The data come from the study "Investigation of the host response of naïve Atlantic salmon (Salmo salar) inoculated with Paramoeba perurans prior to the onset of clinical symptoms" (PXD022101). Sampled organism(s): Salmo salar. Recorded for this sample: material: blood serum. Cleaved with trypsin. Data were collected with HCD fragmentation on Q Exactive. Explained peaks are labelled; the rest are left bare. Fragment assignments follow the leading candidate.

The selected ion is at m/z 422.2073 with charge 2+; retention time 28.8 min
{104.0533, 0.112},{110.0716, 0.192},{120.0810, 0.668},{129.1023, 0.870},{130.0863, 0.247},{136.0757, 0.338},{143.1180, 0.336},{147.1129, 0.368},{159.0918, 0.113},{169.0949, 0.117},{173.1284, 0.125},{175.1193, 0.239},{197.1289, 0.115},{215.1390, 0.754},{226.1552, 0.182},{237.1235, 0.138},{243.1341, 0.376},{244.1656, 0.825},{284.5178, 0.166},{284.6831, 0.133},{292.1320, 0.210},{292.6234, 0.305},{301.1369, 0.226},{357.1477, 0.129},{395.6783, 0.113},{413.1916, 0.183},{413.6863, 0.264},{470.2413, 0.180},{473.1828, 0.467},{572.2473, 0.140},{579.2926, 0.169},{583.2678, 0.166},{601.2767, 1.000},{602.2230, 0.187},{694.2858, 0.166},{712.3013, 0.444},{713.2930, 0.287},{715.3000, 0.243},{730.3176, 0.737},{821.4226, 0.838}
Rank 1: none found